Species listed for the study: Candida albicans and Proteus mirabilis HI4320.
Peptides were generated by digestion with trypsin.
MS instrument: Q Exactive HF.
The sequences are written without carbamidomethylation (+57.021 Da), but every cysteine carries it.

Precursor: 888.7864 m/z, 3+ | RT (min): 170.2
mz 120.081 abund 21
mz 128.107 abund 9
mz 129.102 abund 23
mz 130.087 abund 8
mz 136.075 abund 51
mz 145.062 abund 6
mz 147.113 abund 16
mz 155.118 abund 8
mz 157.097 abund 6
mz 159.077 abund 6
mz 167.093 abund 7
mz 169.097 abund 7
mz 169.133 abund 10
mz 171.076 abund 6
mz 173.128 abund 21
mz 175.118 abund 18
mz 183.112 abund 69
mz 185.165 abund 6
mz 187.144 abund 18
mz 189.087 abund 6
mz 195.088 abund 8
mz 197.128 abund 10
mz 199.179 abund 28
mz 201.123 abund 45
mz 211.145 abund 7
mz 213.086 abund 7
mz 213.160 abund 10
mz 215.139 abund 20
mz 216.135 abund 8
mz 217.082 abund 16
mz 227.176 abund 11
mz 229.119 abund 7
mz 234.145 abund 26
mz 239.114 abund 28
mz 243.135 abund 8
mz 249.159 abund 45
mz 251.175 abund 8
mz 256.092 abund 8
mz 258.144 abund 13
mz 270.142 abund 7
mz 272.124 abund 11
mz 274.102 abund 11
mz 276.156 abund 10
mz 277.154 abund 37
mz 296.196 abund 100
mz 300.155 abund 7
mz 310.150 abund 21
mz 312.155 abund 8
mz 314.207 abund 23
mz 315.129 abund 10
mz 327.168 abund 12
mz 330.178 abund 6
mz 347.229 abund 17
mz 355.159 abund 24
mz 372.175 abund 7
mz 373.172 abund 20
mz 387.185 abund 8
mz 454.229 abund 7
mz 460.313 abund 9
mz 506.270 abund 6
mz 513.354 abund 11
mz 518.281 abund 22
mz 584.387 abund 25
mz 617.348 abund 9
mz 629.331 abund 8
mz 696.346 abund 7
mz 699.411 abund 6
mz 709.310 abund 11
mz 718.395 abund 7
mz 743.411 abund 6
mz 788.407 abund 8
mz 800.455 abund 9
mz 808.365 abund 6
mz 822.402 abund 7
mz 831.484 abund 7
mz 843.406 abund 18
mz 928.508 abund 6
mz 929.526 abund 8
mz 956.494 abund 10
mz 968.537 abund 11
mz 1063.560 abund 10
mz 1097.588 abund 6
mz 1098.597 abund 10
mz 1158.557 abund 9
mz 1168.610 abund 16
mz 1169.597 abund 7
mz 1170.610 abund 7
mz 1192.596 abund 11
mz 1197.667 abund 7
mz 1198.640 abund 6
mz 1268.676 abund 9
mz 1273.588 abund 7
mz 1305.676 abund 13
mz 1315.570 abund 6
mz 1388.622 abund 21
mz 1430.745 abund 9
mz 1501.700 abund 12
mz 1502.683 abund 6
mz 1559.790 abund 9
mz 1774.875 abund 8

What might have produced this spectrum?
1. VTLISGSTMGSAEYVAEHLEEILSK (99%)

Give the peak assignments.
147.113 y1 +K, 234.145 y2 +S, 347.229 y3 +L, 460.313 y4 +I, 718.395 y6 +EE, 831.484 y7 +L, 968.537 y8 +H, 1097.588 y9 +E, 1168.610 y10 +A, 1430.745 y12 +YV, 1559.790 y13 +E, 1774.875 y16 +GSA, 201.123 b2 +VT, 314.207 b3 +L, 129.102 y1-H2O, 130.087 y1-NH3, 216.135 y2-H2O, 183.112 b2-H2O, 296.196 b3-H2O, 173.128 a2, 258.144 int ISG, 300.155 int VAE, 372.175 int LEE, 136.075 immonium Y
Probable second peptide in the scan: VGDTVLEFDLAVLEEK (2+, m/z 888.97): 157.097 b2, 272.124 b3, 276.156 y2, 373.172 b4, 518.281 y4, 617.348 y5, 1063.560 y9